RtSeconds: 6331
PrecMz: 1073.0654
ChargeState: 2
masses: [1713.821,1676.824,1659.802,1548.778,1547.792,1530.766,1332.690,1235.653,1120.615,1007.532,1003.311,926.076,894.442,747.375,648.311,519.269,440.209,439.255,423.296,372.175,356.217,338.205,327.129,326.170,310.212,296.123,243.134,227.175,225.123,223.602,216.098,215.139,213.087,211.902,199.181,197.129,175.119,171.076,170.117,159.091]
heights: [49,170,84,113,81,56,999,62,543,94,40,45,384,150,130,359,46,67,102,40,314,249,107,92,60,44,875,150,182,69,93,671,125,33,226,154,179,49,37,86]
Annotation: {"175.119": "y1 +R", "519.269": "y4 +SAW", "648.311": "y5 +E", "747.375": "y6 +V", "894.442": "y7 +F", "1007.532": "y8 +L", "1120.615": "y9 +L", "1235.653": "y10 +D", "1332.690": "y11 +P", "1547.792": "y13 +NT", "1676.824": "y14 +E", "243.134": "b2 +EI", "356.217": "b3 +L", "1530.766": "y13-17", "1659.802": "y14-17", "225.123": "b2-18", "338.205": "b3-18", "215.139": "a2", "199.181": "internal-IL-28", "213.087": "internal-PD", "216.098": "internal-NT", "227.175": "internal-IL", "326.170": "internal-PDL", "439.255": "internal-PDLL", "159.091": "imm. W"}
Peptide: EILIENTPDLLFVESAWR (99%)
Molecular formula: C99H153N23O30
Calculated monoisotopic mass: 2144.1154 Da
Mass error: +0.4 ppm
Intensity explained: 87%
Protein: Glycosyl transferases group 1 family protein (BG04_3406, A0A0B6AVE4)
Position in protein: 218-235
Neutral mass: 2144.116 Da

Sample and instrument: Organism: Priestia megaterium NBRC 15308 = ATCC 14581. Proteins were proteolysed with trypsin. MS/MS acquired on Q Exactive.